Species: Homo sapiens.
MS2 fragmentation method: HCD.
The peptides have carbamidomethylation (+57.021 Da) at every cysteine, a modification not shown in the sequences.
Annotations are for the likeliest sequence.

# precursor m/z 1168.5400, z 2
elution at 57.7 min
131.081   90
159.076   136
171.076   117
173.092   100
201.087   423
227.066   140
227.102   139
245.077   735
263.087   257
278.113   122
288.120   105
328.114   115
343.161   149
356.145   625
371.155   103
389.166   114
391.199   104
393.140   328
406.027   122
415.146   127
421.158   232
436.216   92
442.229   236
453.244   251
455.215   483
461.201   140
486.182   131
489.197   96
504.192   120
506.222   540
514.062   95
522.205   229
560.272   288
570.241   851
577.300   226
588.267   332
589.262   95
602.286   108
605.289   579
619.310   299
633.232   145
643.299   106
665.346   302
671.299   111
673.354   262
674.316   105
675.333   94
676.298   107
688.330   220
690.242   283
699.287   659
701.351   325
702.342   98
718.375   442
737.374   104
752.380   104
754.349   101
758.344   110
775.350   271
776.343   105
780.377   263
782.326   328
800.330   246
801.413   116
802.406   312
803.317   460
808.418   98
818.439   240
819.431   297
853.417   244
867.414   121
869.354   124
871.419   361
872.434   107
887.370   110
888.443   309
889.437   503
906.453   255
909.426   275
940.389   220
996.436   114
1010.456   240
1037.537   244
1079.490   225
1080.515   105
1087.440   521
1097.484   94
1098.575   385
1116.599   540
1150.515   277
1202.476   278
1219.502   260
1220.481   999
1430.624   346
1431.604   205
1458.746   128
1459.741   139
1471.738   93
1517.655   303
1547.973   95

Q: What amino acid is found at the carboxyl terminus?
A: Aspartate (D).

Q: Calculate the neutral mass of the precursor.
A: With 1.00728 as the proton mass, (m/z − 1.00728) × 2 = 2335.065 Da.

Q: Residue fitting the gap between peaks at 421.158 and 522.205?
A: Taking the difference yields 101.047, in agreement with threonine (T), residue mass 101.048.

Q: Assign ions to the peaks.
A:
- y2-H2O, 245.077
- y2, 263.087
- internal SAE, 288.120
- internal LDN, 343.161
- internal PEE, 356.145
- internal ETSA, 389.166
- internal NYL, 391.199
- internal DNY, 393.140
- y4, 421.158
- b4, 442.229
- internal PEEV, 455.215
- y5-H2O, 504.192
- internal LDNY, 506.222
- y5, 522.205
- internal PEEVD, 570.241
- a5, 577.300
- b5-NH3, 588.267
- b5, 605.289
- y6-H2O, 633.232
- internal PEEVDE, 699.287
- b6-NH3, 701.351
- b6, 718.375
- b7-H2O, 801.413
- b7-NH3, 802.406
- b7, 819.431
- b8-H2O, 888.443
- b8-NH3, 889.437
- b8, 906.453
- b10-H2O, 1098.575
- b10, 1116.599
- y11-H2O, 1202.476
- y11, 1220.481
- y13, 1430.624
- b13, 1471.738
- y14, 1517.655

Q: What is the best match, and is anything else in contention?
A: VLDNYLTSPLPEEVDETSAED
Est. probability: 99%